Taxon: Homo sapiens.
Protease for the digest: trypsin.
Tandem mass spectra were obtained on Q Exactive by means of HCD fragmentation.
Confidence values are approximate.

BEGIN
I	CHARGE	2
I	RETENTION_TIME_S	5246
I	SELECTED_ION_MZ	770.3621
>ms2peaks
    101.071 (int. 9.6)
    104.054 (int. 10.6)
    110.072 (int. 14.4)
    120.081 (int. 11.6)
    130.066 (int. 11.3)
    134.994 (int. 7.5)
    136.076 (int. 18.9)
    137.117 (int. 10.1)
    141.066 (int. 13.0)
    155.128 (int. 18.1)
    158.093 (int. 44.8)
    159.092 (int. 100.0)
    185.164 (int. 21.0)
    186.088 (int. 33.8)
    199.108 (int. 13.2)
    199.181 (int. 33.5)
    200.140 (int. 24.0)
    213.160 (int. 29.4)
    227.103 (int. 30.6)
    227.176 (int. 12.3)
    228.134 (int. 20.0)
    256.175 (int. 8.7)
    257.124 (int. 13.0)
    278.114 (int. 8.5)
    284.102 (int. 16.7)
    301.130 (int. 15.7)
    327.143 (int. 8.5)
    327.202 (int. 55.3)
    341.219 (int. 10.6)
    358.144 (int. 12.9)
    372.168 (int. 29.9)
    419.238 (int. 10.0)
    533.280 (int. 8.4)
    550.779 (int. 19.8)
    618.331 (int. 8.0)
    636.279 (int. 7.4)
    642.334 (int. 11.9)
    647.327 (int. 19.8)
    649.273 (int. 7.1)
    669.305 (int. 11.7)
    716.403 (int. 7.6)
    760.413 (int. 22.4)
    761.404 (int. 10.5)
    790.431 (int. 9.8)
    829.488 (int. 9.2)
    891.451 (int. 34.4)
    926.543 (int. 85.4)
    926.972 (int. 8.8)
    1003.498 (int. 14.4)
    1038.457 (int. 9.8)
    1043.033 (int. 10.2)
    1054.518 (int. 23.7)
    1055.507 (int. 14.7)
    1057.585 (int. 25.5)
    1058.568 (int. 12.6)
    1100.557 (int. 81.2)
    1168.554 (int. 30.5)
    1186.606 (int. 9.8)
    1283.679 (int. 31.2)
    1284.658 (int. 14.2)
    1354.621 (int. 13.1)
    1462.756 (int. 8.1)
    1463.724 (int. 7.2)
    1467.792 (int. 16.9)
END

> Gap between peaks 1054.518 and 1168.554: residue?
The match is asparagine (N): gap 114.036, residue mass 114.043.

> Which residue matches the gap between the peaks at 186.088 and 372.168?
The gap comes to 186.080. The residue that fits is tryptophan (W), residue mass 186.079.

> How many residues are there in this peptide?
It contains 12 residues.

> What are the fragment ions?
y1 +K(+8) (155.128), y2 +T (256.175), y3 +Y (419.238), y4 +N (533.280), y5 +N (647.327), y6 +L (760.413), y7 +M (891.451), y8 +Y (1054.518), y9 +N (1168.554), y10 +W (1354.621), b2 +NA (186.088), b3 +W (372.168), b5 +NY (649.273), y1-H2O (137.117), y10-NH3²⁺ (669.305), a2 (158.093), immonium M (104.054), immonium Y (136.076), immonium W (159.092)

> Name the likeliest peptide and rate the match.
NAWNYMLNNYTK(+8), confident, 99%

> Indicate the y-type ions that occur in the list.
y1, y2, y3, y4, y5, y6, y7, y8, y9 and y10.

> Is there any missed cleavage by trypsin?
None were missed.

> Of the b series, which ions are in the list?
b2, b3 and b5.

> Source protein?
Methylsterol monooxygenase 1 (MSMO1, Q15800), residues 35 to 46.